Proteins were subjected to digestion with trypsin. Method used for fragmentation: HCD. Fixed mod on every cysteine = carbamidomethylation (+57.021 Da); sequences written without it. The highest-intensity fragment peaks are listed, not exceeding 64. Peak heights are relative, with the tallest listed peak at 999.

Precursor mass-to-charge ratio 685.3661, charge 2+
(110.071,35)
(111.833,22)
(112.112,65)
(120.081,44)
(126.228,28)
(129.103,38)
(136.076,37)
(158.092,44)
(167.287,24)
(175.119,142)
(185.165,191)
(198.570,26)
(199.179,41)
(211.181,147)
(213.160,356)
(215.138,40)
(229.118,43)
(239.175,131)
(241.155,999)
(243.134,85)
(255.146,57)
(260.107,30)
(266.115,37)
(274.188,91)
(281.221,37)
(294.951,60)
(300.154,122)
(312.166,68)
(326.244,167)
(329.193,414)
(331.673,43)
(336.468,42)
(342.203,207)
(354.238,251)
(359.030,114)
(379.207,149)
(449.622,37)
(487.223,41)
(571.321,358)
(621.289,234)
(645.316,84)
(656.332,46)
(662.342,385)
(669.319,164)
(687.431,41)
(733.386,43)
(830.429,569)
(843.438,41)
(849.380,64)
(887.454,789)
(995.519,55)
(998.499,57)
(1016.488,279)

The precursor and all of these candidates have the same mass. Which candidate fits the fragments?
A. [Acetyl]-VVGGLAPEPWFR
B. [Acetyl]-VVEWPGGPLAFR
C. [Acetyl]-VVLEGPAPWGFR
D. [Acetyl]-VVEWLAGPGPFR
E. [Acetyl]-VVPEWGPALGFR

C, i.e. [Acetyl]-VVLEGPAPWGFR. Compare the matched b and y ions: 2 for A, 2 for B, 9 for C, 2 for D and 3 for E.

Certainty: confident, 99%
Fragment assignments:
| m/z | ion |
|---|---|
| 241.155 | b2 |
| 887.454 | y8 |
| 830.429 | y7 |
| 662.342 | y5 |
| 213.160 | a2 |
| 1016.488 | y9 |
| 354.238 | b3 |
| 342.203 | internal VLE |
| 326.244 | a3 |
| 379.207 | y3 |
| 175.119 | y1 |
| 300.154 | internal LEG |
| 243.134 | internal LE |
| 645.316 | y5-NH3 |
| 158.092 | y1-NH3 |
| 120.081 | immonium F |
| 733.386 | y6 |
| 215.138 | internal LE-CO |